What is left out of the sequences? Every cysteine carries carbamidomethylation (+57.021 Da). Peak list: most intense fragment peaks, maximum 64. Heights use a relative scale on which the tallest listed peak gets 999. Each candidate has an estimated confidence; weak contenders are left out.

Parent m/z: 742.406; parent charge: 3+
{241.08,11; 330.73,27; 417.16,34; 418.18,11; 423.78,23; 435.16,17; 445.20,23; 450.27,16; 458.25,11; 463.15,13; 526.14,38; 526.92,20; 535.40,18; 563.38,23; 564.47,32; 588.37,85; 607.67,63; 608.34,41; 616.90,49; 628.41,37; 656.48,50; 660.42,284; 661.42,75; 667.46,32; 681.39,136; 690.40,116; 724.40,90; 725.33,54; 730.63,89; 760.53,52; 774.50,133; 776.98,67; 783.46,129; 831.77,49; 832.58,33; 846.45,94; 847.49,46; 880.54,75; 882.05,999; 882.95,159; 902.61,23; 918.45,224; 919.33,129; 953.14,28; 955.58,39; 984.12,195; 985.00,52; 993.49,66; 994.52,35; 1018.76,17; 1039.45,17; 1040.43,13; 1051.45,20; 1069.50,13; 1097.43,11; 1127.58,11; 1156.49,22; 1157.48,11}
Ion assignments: 882.05 y14^2 | 660.42 y6 | 984.12 y16^2 | 681.39 b11-18^2 | 774.50 b12-18^2 | 783.46 b12^2 | 690.40 b11^2 | 846.45 y7 | 588.37 y14^3 | 661.42 y6 isotope | 776.98 y12^2 | 993.49 y8 | 616.90 b10^2 | 831.77 b13^2 | 847.49 y7 isotope | 955.58 y15^2 | 330.73 y6^2 | 445.20 b4-18 | 563.38 y5 | 423.78 y7^2 | 1156.49 y9 | 1051.45 b9-18 | 1069.50 b9 | 1157.48 y9 isotope
Leading candidate: EEGFPIR[Label:13C(6)]PHYFWPLLVGR[Label:13C(6)] (almost certain, 99%)
Calculated monoisotopic mass: 2224.1984 Da
Matched intensity: 64%
Bond coverage: 9 of 17
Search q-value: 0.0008
Protein: Leucine-rich PPR motif-containing protein, mitochondrial (LRPPRC, P42704)
Species: Homo sapiens
Observed mass: 2224.196 Da
Order not shown by the fragments: P5-I6, R7-H9, L14-R18

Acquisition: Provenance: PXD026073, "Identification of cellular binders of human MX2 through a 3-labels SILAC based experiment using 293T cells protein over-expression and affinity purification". Species of origin: Homo sapiens. Recorded for this sample: strain: 293T; material: cell lysate; extract: streptavidin affinity purification. Protein digestion was performed with trypsin. Acquired on LTQ Orbitrap Velos. Expect fragment mass errors of up to 0.5 m/z.